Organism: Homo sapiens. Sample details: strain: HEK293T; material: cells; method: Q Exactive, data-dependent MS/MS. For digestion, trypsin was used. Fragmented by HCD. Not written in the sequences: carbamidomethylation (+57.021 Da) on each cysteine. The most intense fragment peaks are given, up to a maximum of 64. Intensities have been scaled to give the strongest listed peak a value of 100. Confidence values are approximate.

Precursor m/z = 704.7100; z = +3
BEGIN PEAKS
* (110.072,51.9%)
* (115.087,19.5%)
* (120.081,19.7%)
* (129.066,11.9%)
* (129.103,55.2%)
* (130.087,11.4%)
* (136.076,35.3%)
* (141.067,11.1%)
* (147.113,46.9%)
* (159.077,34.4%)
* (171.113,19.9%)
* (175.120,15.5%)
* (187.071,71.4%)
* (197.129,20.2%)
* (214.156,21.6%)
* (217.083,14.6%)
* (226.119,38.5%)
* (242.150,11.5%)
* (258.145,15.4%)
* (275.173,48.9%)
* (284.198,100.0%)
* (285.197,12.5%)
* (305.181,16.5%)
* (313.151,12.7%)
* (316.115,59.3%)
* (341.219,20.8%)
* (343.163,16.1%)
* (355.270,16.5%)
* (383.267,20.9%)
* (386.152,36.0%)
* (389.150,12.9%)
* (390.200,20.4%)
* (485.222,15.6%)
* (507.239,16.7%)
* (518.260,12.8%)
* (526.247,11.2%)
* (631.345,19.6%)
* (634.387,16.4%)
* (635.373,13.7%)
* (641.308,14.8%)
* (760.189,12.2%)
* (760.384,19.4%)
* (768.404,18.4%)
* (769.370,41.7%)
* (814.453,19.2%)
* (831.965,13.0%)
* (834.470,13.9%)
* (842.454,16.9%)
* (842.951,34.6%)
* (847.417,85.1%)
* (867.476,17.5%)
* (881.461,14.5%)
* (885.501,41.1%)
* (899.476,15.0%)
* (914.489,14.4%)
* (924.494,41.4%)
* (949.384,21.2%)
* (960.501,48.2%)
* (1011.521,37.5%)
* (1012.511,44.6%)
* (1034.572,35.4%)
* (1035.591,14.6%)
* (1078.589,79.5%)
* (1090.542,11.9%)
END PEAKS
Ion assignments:
  129.103 y1-H2O
  130.087 y1-NH3
  147.113 y1
  171.113 b2
  258.145 y2-NH3
  275.173 y2
  284.198 b3
  341.219 VQL internal
  355.270 a4
  383.267 b4
  386.152 PCGA internal
  390.200 y3
  485.222 PCGAV internal
  518.260 y4
  631.345 y5
  760.384 y6
  768.404 b8
  847.417 y7
  867.476 b9
  924.494 b10
  960.501 y8
Sequence: LGLVPCGAVGVQLSEIQDQK picked at isotope +1, probability 80%; else LGLVPCGAVGVQ[Deamidated]LSEIQDQK, probability 10%
From protein: Sacsin (SACS, Q9NZJ4); Measured neutral mass: 2111.108 Da (M+1 peak)